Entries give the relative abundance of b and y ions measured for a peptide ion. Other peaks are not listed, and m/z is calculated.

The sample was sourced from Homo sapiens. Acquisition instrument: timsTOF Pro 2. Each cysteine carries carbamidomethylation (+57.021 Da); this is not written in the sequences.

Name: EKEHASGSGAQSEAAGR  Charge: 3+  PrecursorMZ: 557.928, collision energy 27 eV
```text
590.289  999 <y6>
574.768  580 <y13++>
359.678  545 <y7++>
524.246  531 <b4>
585.263  447 <b12++>
477.717  433 <b10++>
303.178  426 <y3>
423.707  419 <y9++>
541.747  412 <b11++>
374.215  384 <y4>
1148.529  363 <y13>
826.369  342 <b8>
682.315  328 <b6>
718.348  314 <y7>
1082.486  265 <b11>
503.257  224 <y5>
387.187  217 <b3>
595.283  182 <b5>
883.390  175 <b9>
933.438  175 <y10>
685.303  154 <b14++>
739.337  154 <b7>
649.784  84 <b13++>
442.199  77 <b9++>
1298.561  77 <b13>
954.428  70 <b10>
```

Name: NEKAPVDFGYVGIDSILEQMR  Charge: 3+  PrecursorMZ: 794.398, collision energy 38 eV
```text
789.429  999 <y6>
479.735  709 <b9++>
451.224  700 <b8++>
1161.593  615 <y10>
991.488  529 <y8>
443.225  504 <b4>
754.373  495 <b7>
372.188  461 <b3>
1104.572  461 <y9>
676.345  452 <y5>
876.461  452 <y7>
639.312  418 <b12++>
561.267  384 <b10++>
1121.526  384 <b10>
1277.616  384 <b12>
306.159  367 <y2>
563.261  367 <y4>
958.463  265 <b9>
434.218  248 <y3>
901.441  248 <b8>
1260.662  205 <y11>
1220.595  196 <b11>
630.834  188 <y11++>
540.278  179 <b5>
610.801  179 <b11++>
753.367  179 <b14++>
639.346  85 <b6>
814.411  85 <y14++>
1505.727  85 <b14>
```

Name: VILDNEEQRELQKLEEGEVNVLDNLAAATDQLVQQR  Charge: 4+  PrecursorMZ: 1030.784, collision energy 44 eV
```text
1404.207  999 <b24++>
431.236  954 <y3>
1460.749  924 <b25++>
530.305  865 <y4>
555.314  865 <b5>
1233.130  716 <b21++>
1126.574  701 <b19++>
987.522  671 <y8>
1531.786  581 <b27++>
919.486  462 <b15++>
1183.595  462 <b20++>
1496.267  462 <b26++>
643.389  432 <y5>
1467.744  418 <b12>
1200.633  358 <y11>
303.178  343 <y2>
1206.604  328 <y22++>
886.474  164 <y7>
1347.185  164 <b23++>
771.447  149 <y6>
1058.559  149 <y9>
1129.596  149 <y10>
```

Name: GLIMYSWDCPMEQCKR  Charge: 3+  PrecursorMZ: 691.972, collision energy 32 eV
```text
830.339  999 <y12++>
952.402  860 <y14++>
720.346  696 <y5>
591.303  557 <y4>
705.292  480 <y10++>
474.723  443 <y7++>
948.439  126 <y7>
1223.497  126 <y9>
```

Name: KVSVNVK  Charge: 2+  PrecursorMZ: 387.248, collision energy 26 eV
```text
546.325  999 <y5>
360.224  246 <y3>
645.393  246 <y6>
459.293  170 <y4>
246.181  118 <y2>
315.203  71 <b3>
528.314  68 <b5>
414.271  53 <b4>
627.382  42 <b6>
```

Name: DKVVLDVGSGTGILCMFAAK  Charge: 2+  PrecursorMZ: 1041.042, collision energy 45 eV
```text
555.350  999 <b5>
913.499  946 <b9>
670.377  893 <b6>
343.198  819 <b3>
567.296  765 <y5>
1639.818  712 <y16>
1312.639  680 <y13>
442.266  584 <b4>
1411.707  510 <y14>
1354.758  500 <b14>
1526.734  468 <y15>
289.187  436 <y3>
826.467  436 <b8>
1071.568  436 <b11>
1111.564  414 <y10>
1241.674  340 <b13>
769.445  298 <b7>
436.255  276 <y4>
840.411  266 <y7>
1168.585  255 <y11>
1010.516  244 <y9>
953.495  234 <y8>
1128.589  234 <b12>
727.327  117 <y6>
1645.829  106 <b16>
```